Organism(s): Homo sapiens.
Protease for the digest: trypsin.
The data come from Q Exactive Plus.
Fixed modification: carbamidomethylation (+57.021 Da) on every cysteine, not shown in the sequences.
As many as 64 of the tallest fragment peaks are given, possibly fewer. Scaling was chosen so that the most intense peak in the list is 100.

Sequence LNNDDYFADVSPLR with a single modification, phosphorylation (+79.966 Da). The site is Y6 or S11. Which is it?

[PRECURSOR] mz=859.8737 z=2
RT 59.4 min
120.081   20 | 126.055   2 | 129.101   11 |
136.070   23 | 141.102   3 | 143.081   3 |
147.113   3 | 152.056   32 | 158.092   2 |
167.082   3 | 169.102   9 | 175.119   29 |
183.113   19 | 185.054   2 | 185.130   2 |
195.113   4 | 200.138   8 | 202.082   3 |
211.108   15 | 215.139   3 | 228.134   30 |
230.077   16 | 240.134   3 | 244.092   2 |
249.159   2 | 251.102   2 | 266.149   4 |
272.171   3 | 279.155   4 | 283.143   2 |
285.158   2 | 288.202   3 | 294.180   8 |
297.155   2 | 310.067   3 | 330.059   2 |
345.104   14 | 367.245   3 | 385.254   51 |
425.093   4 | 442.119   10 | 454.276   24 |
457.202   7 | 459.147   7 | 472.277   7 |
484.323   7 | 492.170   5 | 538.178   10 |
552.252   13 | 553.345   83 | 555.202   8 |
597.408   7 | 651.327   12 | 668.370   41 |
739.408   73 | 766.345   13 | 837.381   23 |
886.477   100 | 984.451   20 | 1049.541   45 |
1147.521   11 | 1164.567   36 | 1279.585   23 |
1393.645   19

The position is S11, as in LNNDDYFADVS[+79.9663]PLR. Looking at y6+ at 766.345, y7+ at 837.381 and y8+ at 984.451, the match is with S11, not with Y6.

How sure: 99%
Fragment ions:
m/z 175.119: y1+
m/z 288.202: y2+
m/z 385.254: y3+
m/z 552.252: y4+
m/z 651.327: y5+
m/z 766.345: y6+
m/z 837.381: y7+
m/z 984.451: y8+
m/z 1147.521: y9+
m/z 228.134: b2+
m/z 457.202: b4+
m/z 158.092: y1-NH3+
m/z 367.245: y3-H2O+
m/z 454.276: y4-H3PO4+
m/z 553.345: y5-H3PO4+
m/z 668.370: y6-H3PO4+
m/z 739.408: y7-H3PO4+
m/z 886.477: y8-H3PO4+
m/z 1049.541: y9-H3PO4+
m/z 1164.567: y10-H3PO4+
m/z 1279.585: y11-H3PO4+
m/z 1393.645: y12-H3PO4+
m/z 211.108: b2-NH3+
m/z 555.202: b5-NH3+
m/z 200.138: a2+
m/z 202.082: int(ND-CO)
m/z 230.077: int(ND)
m/z 345.104: int(NDD)
m/z 459.147: int(NNDD)
m/z 120.081: immonium F